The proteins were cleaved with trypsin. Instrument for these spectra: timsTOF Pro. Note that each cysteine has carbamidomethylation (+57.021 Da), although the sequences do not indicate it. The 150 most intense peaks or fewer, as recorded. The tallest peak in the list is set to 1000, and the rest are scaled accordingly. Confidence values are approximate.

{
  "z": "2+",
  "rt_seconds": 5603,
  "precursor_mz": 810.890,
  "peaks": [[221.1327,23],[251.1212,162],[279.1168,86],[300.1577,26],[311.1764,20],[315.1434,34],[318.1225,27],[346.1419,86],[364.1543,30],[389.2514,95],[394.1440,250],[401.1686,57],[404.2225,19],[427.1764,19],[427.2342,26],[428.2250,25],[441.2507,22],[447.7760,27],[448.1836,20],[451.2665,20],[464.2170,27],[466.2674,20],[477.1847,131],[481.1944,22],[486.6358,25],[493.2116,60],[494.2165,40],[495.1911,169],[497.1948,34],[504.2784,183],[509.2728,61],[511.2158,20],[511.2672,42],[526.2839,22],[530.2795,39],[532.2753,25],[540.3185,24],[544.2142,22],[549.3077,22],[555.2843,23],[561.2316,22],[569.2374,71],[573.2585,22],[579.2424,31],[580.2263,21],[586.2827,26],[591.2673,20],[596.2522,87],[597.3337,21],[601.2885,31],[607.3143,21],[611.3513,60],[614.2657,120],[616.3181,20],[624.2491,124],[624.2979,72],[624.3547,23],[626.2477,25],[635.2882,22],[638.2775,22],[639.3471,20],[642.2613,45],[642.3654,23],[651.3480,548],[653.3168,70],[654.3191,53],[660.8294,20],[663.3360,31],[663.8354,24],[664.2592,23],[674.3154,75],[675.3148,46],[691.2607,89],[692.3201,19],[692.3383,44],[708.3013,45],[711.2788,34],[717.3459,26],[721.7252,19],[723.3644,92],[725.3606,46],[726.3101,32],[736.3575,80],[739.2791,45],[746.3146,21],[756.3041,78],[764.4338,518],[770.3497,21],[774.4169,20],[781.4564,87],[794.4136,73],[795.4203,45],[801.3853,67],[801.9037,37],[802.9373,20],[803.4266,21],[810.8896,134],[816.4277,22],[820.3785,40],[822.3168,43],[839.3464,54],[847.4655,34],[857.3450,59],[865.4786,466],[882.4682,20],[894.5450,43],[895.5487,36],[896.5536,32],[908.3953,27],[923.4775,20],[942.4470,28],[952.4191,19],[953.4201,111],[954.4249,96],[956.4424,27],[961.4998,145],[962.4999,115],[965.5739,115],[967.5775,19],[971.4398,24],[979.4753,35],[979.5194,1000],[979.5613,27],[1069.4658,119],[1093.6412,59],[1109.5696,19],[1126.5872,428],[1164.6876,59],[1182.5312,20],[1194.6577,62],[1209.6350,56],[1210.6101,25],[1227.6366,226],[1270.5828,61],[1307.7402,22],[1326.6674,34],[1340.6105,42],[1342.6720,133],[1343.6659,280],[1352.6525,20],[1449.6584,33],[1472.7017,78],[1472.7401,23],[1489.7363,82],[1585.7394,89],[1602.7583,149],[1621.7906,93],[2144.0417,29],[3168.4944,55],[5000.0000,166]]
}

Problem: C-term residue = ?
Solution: R, arginine.

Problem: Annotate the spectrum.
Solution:
389.2514: y3
504.2784: y4
651.3480: y5
764.4338: y6
865.4786: y7
979.5194: y8
1126.5872: y9
1227.6366: y10
1342.6720: y11
1489.7363: y12
279.1168: b2
394.1440: b3
495.1911: b4
642.2613: b5
756.3041: b6
857.3450: b7
847.4655: y7-18
1109.5696: y9-17
555.2843: y9-17^2
1209.6350: y10-18
1210.6101: y10-17
1472.7017: y12-17
477.1847: b4-18
624.2491: b5-18
739.2791: b6-17
839.3464: b7-18
952.4191: b8-18
251.1212: a2
614.2657: a5
810.8896: precursor^2
464.2170: int(TFNT)
511.2158: int(FDTF)

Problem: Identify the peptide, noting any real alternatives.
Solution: MFDTFNTLFDTLR - 0.99
Probably mixed in: WQLTLPIMSTLYR (2+, m/z 811.44): b2 315.1434, y3 451.2665, y5 639.3471, b5 642.3654, y10 1194.6577, y11 1307.7402